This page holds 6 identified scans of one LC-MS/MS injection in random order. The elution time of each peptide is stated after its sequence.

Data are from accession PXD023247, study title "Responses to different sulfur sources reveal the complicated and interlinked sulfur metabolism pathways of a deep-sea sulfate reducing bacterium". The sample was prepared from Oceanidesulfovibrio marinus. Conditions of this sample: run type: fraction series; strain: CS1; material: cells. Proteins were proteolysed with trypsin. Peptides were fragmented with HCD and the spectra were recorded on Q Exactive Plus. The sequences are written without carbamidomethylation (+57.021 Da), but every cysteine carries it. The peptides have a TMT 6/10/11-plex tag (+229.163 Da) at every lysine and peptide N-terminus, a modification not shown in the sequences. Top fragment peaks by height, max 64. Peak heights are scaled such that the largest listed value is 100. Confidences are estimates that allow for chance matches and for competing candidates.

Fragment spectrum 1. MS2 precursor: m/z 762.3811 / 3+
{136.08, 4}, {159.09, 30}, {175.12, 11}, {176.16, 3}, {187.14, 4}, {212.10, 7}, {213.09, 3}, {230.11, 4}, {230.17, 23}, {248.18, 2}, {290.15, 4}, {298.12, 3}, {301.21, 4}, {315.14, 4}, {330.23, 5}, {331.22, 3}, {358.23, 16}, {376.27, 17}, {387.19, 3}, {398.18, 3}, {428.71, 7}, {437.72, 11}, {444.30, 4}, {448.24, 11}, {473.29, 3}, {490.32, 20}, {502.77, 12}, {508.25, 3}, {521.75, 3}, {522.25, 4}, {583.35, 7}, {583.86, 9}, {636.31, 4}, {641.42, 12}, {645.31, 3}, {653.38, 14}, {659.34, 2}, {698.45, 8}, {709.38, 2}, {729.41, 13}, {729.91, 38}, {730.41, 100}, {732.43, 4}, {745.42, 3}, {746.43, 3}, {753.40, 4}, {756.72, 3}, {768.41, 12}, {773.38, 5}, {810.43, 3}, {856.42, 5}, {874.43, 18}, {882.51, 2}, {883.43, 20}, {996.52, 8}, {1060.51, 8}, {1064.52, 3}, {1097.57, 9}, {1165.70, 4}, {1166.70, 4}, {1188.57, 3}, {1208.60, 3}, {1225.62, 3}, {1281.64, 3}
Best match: AM[Oxidation]PNNTWQTLDDYNK, 0.99
Identified fragments:
136.08	immonium Y
159.09	immonium W
230.17	intact tag
301.21	b1
376.27	y1
448.24	b2
473.29	y2-NH3
490.32	y2
653.38	y3
659.34	b4
709.38	b5-CH4SO
768.41	y4
773.38	b5
810.43	b6-CH4SO
856.42	b6-H2O
874.43	b6
883.43	y5
996.52	y6
1060.51	b7
1097.57	y7
1188.57	b8
1208.60	y8-NH3
1225.62	y8
RT (min): 35.1

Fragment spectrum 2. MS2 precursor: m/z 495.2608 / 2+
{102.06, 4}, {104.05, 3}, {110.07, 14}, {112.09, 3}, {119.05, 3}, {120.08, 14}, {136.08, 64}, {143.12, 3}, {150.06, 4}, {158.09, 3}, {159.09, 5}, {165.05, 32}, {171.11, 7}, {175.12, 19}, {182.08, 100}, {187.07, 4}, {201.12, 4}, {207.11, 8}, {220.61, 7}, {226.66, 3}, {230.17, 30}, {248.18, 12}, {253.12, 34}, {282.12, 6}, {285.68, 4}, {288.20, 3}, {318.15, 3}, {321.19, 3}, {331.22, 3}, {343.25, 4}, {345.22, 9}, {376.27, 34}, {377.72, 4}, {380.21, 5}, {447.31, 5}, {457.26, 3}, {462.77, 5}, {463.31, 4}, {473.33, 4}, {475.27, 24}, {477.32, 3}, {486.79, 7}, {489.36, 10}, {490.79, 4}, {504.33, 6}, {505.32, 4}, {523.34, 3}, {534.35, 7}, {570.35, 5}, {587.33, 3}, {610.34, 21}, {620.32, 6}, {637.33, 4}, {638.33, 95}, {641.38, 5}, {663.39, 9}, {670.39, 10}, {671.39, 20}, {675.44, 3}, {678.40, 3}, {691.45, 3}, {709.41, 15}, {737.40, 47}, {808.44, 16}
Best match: TGSYVAY, 0.95
Identified fragments:
136.08	immonium Y
143.12	int VA-CO
171.11	int VA
182.08	y1
230.17	intact tag
253.12	y2
331.22	b1
457.26	b3-H2O
475.27	b3
610.34	a4
620.32	b4-H2O
638.33	b4
709.41	a5
737.40	b5
808.44	b6
RT (min): 26.4

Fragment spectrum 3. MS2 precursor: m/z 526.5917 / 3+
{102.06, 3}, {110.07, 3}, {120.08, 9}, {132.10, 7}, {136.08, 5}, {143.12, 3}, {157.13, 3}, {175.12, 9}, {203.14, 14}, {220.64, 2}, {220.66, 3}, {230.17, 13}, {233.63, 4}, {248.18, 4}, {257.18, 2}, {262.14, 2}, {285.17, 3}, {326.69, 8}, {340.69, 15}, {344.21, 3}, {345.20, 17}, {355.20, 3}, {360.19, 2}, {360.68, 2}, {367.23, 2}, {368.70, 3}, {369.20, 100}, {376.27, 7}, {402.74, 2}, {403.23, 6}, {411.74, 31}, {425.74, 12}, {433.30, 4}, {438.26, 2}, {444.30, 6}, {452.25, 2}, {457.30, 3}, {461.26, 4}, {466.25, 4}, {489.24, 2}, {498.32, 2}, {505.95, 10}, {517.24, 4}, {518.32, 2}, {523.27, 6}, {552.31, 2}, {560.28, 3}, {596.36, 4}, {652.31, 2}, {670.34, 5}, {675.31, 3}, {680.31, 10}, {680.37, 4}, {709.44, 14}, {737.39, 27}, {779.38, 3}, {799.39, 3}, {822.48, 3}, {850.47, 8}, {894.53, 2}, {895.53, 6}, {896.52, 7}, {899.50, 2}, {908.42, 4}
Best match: DN[Deamidated]GYVEFGPGHR, 0.95
Identified fragments:
102.06	immonium E
110.07	immonium H
120.08	immonium F
136.08	immonium Y
175.12	y1
230.17	intact tag
233.63	y4 2+
262.14	y5 2+
345.20	b1
369.20	y3
466.25	y4
517.24	b3
523.27	y5
652.31	a4
670.34	y6
680.31	b4
779.38	b5
799.39	y7
908.42	b6
RT (min): 23.0

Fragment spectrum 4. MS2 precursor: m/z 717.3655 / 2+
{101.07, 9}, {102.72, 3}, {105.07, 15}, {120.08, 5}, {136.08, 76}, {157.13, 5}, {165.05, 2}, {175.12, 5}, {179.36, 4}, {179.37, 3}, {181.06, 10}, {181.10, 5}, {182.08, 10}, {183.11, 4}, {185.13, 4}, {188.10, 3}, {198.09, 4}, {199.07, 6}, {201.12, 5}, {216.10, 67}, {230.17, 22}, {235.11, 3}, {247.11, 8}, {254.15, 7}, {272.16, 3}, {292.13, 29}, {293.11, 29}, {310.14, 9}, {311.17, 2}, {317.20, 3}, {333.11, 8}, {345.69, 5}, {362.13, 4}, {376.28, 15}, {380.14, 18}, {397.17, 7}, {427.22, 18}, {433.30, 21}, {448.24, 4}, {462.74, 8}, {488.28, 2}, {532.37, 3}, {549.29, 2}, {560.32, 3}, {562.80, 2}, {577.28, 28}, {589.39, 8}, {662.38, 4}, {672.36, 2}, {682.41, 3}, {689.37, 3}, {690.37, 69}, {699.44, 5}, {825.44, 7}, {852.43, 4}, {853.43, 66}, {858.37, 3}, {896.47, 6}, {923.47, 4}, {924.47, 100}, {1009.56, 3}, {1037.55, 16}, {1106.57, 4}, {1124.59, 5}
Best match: SMELYAISQY, 0.99
Identified fragments:
101.07	immonium Q
136.08	immonium Y
157.13	int AI-CO
182.08	y1
183.11	int IS-H2O
185.13	int AI
188.10	int SQ-CO
198.09	int SQ-H2O
201.12	int IS
216.10	int SQ
230.17	intact tag
235.11	int YA
254.15	int AIS-H2O
272.16	int AIS
292.13	y2-H2O
293.11	y2-NH3
310.14	y2
317.20	b1
380.14	y3-NH3
397.17	y3
448.24	b2
549.29	a3
577.28	b3
662.38	a4
672.36	b4-H2O
690.37	b4
825.44	a5
853.43	b5
896.47	a6
924.47	b6
1009.56	a7
1037.55	b7
1106.57	b8-H2O
1124.59	b8
RT (min): 47.2

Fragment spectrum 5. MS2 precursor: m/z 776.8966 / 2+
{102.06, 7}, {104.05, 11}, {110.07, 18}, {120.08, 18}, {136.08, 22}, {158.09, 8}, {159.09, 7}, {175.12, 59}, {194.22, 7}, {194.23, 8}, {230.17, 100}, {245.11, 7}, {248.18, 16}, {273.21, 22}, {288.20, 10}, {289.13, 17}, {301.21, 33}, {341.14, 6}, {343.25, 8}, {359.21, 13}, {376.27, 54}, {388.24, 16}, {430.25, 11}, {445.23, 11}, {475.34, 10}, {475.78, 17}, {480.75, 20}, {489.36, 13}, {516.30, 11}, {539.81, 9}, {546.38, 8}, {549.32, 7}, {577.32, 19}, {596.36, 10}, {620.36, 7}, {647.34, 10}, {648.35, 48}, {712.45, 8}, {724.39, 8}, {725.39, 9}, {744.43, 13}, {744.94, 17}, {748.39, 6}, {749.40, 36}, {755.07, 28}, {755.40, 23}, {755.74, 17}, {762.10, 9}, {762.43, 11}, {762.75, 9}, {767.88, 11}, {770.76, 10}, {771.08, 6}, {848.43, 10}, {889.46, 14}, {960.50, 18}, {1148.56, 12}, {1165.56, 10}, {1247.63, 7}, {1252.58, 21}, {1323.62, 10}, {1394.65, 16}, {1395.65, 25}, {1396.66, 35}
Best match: ASGAMELAMGVMR, 0.99
Identified fragments:
102.06	immonium E
104.05	immonium M
158.09	y1-NH3
175.12	y1
230.17	intact tag
273.21	a1
289.13	y2-NH3
301.21	b1
388.24	b2
516.30	b4
647.34	b5
889.46	b7
960.50	b8
1148.56	b10
1165.56	y11
1247.63	b11
1252.58	y12
RT (min): 45.7

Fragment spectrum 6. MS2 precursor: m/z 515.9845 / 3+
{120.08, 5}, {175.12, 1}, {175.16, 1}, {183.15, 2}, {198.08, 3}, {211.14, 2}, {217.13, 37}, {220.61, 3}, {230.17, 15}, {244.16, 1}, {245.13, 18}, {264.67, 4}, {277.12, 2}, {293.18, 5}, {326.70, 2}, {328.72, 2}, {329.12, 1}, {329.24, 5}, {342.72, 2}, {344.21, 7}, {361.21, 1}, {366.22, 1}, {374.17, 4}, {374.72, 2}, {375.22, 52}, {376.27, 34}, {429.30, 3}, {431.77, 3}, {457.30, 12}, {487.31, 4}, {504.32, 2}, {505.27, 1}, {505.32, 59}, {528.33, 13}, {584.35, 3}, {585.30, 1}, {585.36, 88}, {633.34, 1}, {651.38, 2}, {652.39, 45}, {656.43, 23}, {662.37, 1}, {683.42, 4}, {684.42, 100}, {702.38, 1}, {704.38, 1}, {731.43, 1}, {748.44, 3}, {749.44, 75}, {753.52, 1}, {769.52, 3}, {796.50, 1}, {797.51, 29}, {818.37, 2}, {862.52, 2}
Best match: NLAGVLPFEK, 0.99
Identified fragments:
120.08	immonium F
183.15	int LP-CO
211.14	int LP
217.13	int PF-CO
230.17	intact tag
244.16	y2-H2O 2+
245.13	int PF
277.12	int FE
326.70	y3 2+
344.21	b1
366.22	y4-H2O 2+
374.17	int PFE
375.22	y4 2+
376.27	y1
429.30	a2
431.77	y5 2+
457.30	b2
487.31	y2-H2O
505.32	y2
528.33	b3
585.36	b4
652.39	y3
656.43	a5
684.42	b5
731.43	y4-H2O
749.44	y4
769.52	a6
797.51	b6
862.52	y5
RT (min): 48.9